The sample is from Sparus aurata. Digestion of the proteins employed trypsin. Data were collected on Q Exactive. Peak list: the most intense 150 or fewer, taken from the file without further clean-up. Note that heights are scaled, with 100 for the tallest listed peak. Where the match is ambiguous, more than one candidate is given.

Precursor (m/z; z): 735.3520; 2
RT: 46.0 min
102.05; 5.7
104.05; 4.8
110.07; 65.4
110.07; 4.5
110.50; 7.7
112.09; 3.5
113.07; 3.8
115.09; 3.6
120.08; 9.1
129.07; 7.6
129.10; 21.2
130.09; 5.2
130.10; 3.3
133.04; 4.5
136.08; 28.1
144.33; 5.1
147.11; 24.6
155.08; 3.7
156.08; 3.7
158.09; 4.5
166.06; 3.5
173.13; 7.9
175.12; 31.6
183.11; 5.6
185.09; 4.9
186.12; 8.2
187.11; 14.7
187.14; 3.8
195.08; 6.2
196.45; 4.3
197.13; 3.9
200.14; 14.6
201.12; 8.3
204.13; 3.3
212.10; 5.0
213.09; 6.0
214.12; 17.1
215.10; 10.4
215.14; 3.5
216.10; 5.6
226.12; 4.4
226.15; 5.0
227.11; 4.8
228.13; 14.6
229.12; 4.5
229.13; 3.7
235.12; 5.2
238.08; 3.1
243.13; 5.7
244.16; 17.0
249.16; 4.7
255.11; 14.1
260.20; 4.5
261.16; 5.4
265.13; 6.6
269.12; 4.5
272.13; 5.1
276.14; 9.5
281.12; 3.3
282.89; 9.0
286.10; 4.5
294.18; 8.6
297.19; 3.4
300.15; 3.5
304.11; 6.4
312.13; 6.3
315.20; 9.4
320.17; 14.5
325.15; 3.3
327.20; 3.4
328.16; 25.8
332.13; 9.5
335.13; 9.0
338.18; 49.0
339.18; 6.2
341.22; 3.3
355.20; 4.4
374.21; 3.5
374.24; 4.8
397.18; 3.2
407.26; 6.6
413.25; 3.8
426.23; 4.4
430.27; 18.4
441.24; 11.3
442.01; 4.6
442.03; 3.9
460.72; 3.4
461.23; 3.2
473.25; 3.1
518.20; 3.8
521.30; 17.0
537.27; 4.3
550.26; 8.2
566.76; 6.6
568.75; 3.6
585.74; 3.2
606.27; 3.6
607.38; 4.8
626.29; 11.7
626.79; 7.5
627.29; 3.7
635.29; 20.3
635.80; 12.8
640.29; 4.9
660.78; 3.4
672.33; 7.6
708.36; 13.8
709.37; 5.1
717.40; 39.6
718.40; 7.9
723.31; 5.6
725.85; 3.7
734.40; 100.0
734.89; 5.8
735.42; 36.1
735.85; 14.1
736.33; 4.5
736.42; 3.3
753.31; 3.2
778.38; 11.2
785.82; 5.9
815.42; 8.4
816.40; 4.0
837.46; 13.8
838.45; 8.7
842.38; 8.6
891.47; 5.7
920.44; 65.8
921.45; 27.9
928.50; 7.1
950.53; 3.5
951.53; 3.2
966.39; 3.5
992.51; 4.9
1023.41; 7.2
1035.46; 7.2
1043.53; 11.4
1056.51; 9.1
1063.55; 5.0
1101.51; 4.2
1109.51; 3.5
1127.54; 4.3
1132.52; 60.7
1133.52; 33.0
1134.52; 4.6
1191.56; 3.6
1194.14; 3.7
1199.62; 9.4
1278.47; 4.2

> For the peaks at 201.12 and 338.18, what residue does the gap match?
Taking the difference yields 137.06, in agreement with histidine (H), residue mass 137.06.

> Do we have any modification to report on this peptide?
No, nothing to report.

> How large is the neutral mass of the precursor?
1468.689 Da, i.e. (m/z − 1.00728) × 2.

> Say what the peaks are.
  175.12 y1+
  430.27 y4+
  708.36 y6+
  920.44 y8+
  460.72 y8++
  1035.46 y9+
  1132.52 y10+
  566.76 y10++
  635.29 y11++
  201.12 b2+
  338.18 b3+
  550.26 b5+
  158.09 y1-NH3+
  413.25 y4-NH3+
  626.29 y11-H2O++
  183.11 b2-H2O+
  320.17 b3-H2O+
  173.13 a2+
  110.07 Imm-H
  112.09 Imm-R-NH3
  136.08 Imm-Y
  339.18 b3+ isotope
  461.23 y8++ isotope
  626.79 y11-H2O++ isotope
  627.29 y11-H2O++ 2nd isotope
  635.80 y11++ isotope
  709.37 y6+ isotope
  921.45 y8+ isotope
  1133.52 y10+ isotope
  1134.52 y10+ 2nd isotope

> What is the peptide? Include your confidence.
TVHPDPDYDAALR (99%)